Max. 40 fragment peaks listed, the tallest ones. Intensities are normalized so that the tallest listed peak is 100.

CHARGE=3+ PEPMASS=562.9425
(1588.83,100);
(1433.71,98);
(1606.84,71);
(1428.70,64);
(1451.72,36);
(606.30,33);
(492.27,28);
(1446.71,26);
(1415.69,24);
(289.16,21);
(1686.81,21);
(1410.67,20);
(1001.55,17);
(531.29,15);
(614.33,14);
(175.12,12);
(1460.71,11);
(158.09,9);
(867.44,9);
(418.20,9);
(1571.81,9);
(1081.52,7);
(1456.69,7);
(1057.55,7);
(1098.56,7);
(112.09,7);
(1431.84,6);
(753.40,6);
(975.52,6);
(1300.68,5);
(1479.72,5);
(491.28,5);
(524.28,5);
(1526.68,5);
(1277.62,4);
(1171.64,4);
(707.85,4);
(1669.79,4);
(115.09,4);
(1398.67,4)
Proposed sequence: (tmtpro)-GEDVNRT(ph)LEGGR [99%]
Elemental formula: C59[13C]7H113N20[15N]2O27P | Error: -0.1 ppm | Bond coverage: 7 of 11 | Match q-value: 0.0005 | Protein match: Myotrophin (Mtpn, P62775) | Location: 25-36 | Measured neutral mass: 1685.806 Da
Annotated peaks: Imm-R-17 = 112.09; y1-17 = 158.09; y1 = 175.12; y3 = 289.16; y4 = 418.20; b2 = 491.28; y9-98^2 = 492.27; y5 = 531.29; b3 = 606.30; y6-98 = 614.33; b6 = 975.52; y9 = 1081.52; y10-98 = 1098.56; b8-98 = 1171.64; b9-98 = 1300.68; parent = 1686.81

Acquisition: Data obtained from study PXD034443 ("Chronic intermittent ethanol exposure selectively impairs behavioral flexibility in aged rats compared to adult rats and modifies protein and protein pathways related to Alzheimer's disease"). The material is from Rattus norvegicus. Sample conditions: material: hippocampus; time: aged (70 weeks old at start); extract: phosphopeptide enrichment; tmt mix: ethanol gavage and water gavage rats; fraction: 11. The protease used was trypsin. The instrument was Q Exactive HF.